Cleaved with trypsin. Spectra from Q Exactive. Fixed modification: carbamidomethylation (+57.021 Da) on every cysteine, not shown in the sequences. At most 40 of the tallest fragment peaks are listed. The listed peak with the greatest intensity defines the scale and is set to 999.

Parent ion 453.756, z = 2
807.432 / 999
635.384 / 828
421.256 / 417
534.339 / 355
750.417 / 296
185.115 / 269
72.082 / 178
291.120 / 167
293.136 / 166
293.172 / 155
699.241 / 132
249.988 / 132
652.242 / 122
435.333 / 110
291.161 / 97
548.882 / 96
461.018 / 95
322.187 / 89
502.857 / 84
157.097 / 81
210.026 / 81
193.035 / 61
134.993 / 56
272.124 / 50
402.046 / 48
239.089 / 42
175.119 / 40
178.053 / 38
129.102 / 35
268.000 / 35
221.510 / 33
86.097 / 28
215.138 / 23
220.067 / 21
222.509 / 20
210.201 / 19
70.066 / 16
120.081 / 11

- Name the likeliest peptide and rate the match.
  VGDTLVFR (99%)

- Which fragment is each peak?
  y1 (175.119) | y2 (322.187) | y3 (421.256) | y4 (534.339) | y5 (635.384) | y6 (750.417) | y7 (807.432) | b2 (157.097) | b3 (272.124) | a2 (129.102) | int. TL (215.138) | imm V (72.082) | imm L/I (86.097) | imm F (120.081)

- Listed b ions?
  b2 and b3.

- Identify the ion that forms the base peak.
  The peak at m/z 807.432 is assigned to y7, which represents the last 7 residues (GDTLVFR), charge 1+.

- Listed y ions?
  y1, y2, y3, y4, y5, y6 and y7.